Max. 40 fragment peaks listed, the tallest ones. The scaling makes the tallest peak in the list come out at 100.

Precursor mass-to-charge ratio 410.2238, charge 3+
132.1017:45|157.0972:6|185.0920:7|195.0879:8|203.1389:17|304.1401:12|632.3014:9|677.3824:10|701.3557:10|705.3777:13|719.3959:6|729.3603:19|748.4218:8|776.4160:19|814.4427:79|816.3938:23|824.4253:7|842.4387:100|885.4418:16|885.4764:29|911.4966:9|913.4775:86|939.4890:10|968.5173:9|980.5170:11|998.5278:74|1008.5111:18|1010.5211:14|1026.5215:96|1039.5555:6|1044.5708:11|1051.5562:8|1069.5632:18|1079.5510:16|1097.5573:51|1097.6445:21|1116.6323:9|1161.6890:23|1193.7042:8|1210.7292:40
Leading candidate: SPHGHSRGPLAL
Est. probability: 90%
Modified residues: none | Molecular formula: C53H85N19O15 | Error: +1.9 ppm | Bond coverage: 3 of 11 | Species: Homo sapiens | Order taken from the database: S1-P2, H3-L10
Marked peaks:
  132.1017 y1
  203.1389 y2
  1044.5708 y10
  185.0920 b2
  1026.5215 b10
  1097.5573 b11
  304.1401 b3-H2O
  1008.5111 b10-H2O
  1079.5510 b11-H2O
  157.0972 a2
  998.5278 a10
  1069.5632 a11

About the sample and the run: Source species: Homo sapiens. Cryomilled cell lysis, HLA-I immunoaffinity purification with W6/32, acid elution, RP-HPLC fractionation pooled into 9 pools, iRT peptides spiked; DDA LC-MS/MS on Q Exactive Plus. Experimental condition: strain: C1R.B*07:02; material: B-lymphoblastoid cells; genotype: transfected with HLA-B*07:02; treatment: uninfected; extract: HLA class I peptides immunopurified with W6/32 antibody; fraction: pool 6. No protease digestion was performed before the peptides were measured.